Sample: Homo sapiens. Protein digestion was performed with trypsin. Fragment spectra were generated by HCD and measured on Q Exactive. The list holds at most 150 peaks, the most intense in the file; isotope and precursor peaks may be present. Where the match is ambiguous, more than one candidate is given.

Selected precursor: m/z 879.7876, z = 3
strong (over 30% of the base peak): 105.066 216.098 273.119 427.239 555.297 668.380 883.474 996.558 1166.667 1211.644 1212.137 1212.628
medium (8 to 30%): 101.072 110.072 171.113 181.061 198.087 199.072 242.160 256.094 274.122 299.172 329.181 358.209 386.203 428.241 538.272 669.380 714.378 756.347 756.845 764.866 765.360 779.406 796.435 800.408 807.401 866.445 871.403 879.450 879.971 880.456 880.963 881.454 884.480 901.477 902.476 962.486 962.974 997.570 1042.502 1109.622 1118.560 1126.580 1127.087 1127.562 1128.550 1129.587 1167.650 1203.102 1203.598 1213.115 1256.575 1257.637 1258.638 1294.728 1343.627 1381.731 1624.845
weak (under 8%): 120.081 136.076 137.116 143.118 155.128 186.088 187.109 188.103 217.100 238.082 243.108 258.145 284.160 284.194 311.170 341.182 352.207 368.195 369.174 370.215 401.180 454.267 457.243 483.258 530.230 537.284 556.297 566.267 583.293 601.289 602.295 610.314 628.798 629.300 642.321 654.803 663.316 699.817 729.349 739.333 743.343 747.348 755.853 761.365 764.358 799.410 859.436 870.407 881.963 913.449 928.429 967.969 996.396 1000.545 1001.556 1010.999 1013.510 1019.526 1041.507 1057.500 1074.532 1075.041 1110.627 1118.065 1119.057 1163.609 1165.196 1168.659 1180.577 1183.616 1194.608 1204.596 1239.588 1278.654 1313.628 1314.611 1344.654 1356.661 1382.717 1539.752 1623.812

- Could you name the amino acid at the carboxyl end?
  K, that is, lysine.

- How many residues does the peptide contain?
  Residue count: 24.

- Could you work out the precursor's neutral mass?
  Evaluating 3 × (m/z − 1.00728) gives 2636.341 Da.

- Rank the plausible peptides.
  SQGLSQLYHNQSQGLLSQLQGQSK(+8) (prob. 99%)

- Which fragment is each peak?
  101.072 [Imm-Q], 110.072 [Imm-H], 136.076 [Imm-Y], 137.116 [y1-H2O], 143.118 [int GL-CO], 155.128 [y1], 171.113 [int GL], 186.088 [int QG], 188.103 [a2], 198.087 [b2-H2O], 199.072 [b2-NH3], 216.098 [b2], 217.100 [b2 isotope], 242.160 [y2], 243.108 [int NQ], 256.094 [b3-NH3], 258.145 [int GLS], 273.119 [b3], 274.122 [b3 isotope], 299.172 [int QGL], 311.170 [int LSQ-H2O], 329.181 [int LSQ], 352.207 [y3-H2O], 358.209 [a4], 368.195 [b4-H2O], 369.174 [b4-NH3], 370.215 [y3], 386.203 [b4], 401.180 [int QSQG], 427.239 [y4], 428.241 [y4 isotope], 457.243 [int SQLQ], 537.284 [y5-H2O], 538.272 [y5-NH3], 555.297 [y5], 556.297 [y5 isotope], 583.293 [b6-H2O], 601.289 [b6], 628.798 [b11++], 629.300 [b11++ isotope], 663.316 [b12-H2O++], 668.380 [y6], 669.380 [y6 isotope], 714.378 [b7], 755.853 [b14-H2O++], 756.347 [b14-NH3++], 756.845 [b14-NH3++ isotope], 764.866 [b14++], 779.406 [y7-NH3], 796.435 [y7], 859.436 [b8-H2O], 866.445 [y8-NH3], 883.474 [y8], 884.480 [y8 isotope], 962.486 [y17++], 996.558 [y9], 997.570 [y9 isotope], 1074.532 [y19-NH3++], 1075.041 [y19-NH3++ isotope], 1109.622 [y10], 1110.627 [y10 isotope], 1118.065 [y20-NH3++], 1118.560 [y20-NH3++ isotope], 1119.057 [y20-NH3++ 2nd isotope], 1126.580 [y20++], 1127.087 [y20++ isotope], 1128.550 [b10], 1166.667 [y11], 1203.102 [y22-NH3++], 1203.598 [y22-NH3++ isotope], 1211.644 [y22++], 1212.137 [y22++ isotope], 1239.588 [b11-NH3], 1294.728 [y12], 1343.627 [b12], 1381.731 [y13], 1623.812 [b15-H2O]